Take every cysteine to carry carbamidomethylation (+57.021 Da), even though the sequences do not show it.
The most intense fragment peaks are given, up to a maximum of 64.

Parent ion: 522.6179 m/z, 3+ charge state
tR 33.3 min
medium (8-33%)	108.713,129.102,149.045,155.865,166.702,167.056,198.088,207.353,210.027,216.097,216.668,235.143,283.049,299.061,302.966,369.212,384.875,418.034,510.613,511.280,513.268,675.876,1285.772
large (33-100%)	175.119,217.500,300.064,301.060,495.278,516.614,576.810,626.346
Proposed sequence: QSVVYGGKSTIRDR
Confidence: 90%
Could also be: none
Modified residues: none; Molecular formula: C66H112N22O22; Precursor error: -0.2 ppm; Backbone bonds with an ion: 5 of 13; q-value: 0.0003; Protein match: U4/U6 small nuclear ribonucleoprotein Prp31 (PRPF31, Q8WWY3); Protein positions: 431-444
Fragment assignments:
175.12	y1
198.09	b2-18
216.10	b2
495.28	y9(2+)
516.61	parent-18(3+)
576.81	y10(2+)
626.35	y11(2+)
675.88	y12(2+)

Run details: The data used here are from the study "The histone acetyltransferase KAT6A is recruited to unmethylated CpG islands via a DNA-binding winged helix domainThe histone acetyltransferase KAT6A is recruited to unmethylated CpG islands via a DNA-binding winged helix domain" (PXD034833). The sample comes from Homo sapiens. Recorded for this sample: strain: HEK293; material: cells; extract: FLAG immunoprecipitation. Digestion protease: trypsin. Run on Q Exactive HF, fragmented with HCD.